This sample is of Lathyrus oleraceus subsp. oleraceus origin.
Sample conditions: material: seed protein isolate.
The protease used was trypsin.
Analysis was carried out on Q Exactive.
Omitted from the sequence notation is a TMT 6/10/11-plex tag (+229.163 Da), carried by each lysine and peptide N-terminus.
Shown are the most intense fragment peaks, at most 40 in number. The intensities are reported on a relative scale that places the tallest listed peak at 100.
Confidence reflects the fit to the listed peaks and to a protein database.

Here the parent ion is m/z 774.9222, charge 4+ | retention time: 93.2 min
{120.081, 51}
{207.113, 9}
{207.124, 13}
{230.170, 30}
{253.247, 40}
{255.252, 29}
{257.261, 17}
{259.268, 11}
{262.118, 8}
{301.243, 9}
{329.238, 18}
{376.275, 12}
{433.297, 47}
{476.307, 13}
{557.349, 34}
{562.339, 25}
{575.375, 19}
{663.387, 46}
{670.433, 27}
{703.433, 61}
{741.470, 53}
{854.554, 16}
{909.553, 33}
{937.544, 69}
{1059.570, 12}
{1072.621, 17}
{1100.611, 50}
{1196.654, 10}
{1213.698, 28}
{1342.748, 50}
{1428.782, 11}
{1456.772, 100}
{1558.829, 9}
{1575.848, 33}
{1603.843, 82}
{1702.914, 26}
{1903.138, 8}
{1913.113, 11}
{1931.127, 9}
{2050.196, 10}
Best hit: VFVQPHYLENFVQASFNALTEGK [99%]
Theoretical neutral mass: 3095.6486 Da | Backbone bonds with an ion: 14 of 22 | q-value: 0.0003
Peak annotations: imm. F at 120.081, cleaved tag at 230.170, internal-NF at 262.118, a1 at 301.243, b1 at 329.238, y1 at 376.275, y2 at 433.297, b2 at 476.307, y3 at 562.339, b3 at 575.375, y4 at 663.387, b4 at 703.433, a6 at 909.553, b6 at 937.544, b7 at 1100.611, b8 at 1213.698, a10 at 1428.782, b10 at 1456.772, a11 at 1575.848, b11 at 1603.843, b12 at 1702.914